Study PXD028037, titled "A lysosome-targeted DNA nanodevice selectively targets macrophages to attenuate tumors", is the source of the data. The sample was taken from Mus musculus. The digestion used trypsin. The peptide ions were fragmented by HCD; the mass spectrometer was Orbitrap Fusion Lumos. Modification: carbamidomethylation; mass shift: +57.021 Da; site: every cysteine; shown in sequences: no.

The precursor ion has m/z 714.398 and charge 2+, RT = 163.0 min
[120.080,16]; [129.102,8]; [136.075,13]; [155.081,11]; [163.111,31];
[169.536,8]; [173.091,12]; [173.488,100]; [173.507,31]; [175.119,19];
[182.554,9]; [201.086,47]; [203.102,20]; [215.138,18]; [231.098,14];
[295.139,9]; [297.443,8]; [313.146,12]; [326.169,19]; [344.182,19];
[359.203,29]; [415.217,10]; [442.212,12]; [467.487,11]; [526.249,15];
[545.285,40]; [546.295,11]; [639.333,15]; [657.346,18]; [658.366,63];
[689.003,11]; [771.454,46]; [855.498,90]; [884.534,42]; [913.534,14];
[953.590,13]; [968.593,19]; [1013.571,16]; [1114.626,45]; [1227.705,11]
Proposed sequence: AEITELILWRPS, high, 99%
Elemental formula: C66H106N16O19
Monoisotopic mass: 1426.7820 Da
Explained intensity: 52%
Bonds covered: 9 of 11
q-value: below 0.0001
Residues the ladder does not order: A1-E2, P11-S12
Peak annotations: {"y5": 658.37, "b2": 201.09, "y6": 771.45, "y9": 1114.63, "y7": 884.53, "y4": 545.29, "y3": 359.20, "y2": 203.10, "internal EIT-H2O": 326.17, "internal EIT": 344.18, "internal IT": 215.14, "b6": 657.35, "y8": 1013.57, "b5-H2O": 526.25, "b6-H2O": 639.33, "internal TE": 231.10, "a2": 173.09, "y10": 1227.71, "b4": 415.22}